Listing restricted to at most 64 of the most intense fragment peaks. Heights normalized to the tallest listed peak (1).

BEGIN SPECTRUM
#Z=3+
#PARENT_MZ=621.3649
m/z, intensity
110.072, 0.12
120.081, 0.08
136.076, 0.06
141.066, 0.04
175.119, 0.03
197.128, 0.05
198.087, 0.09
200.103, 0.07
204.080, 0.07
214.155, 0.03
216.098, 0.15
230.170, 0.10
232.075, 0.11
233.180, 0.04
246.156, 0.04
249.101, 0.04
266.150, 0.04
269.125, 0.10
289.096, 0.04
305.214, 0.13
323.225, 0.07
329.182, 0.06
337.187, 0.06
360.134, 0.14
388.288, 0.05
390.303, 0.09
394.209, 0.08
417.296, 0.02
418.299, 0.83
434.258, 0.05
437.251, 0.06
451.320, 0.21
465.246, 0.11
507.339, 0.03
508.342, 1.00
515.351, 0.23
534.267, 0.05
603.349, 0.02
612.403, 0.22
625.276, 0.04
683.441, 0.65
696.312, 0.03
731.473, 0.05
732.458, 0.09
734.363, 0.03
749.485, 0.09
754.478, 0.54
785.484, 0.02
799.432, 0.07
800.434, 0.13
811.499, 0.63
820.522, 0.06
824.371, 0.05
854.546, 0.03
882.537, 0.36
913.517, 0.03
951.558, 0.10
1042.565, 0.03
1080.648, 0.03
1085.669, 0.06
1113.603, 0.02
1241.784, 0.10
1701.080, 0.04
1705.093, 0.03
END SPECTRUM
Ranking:
1. [+304.2071]-LPPAAGAC[+57.0215]AQIGK[+304.2071] [99%]
Modified residues: a TMTpro tag on the N-terminus, carbamidomethylation on C8 and a TMTpro tag on K13
Precursor mass error: -0.7 ppm
Intensity explained: 74%
Taxon: Python bivittatus
Observed mass: 1861.073 Da
Ions assigned:
451.320	y1
508.342	y2
749.485	y4
820.522	y5
418.299	b1
515.351	b2
612.403	b3
683.441	b4
754.478	b5
811.499	b6
882.537	b7
1042.565	b8
1113.603	b9
731.473	y4-18
732.458	y4-17
390.303	a1
854.546	a7
200.103	internal AQ
204.080	internal AC[+57.0215]-28
232.075	internal AC[+57.0215]
266.150	internal PPA
289.096	internal GAC[+57.0215]
337.187	internal PPAA
360.134	internal C[+57.0215]AQ
394.209	internal PPAAG
465.246	internal PPAAGA
305.214	intact tag

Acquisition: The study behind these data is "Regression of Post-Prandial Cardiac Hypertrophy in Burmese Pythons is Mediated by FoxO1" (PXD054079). The sample was taken from Python bivittatus. Digested with trypsin. Spectra from Q Exactive HF-X. Fragment m/z values are singly charged equivalents where a charge could be assigned, and as recorded otherwise.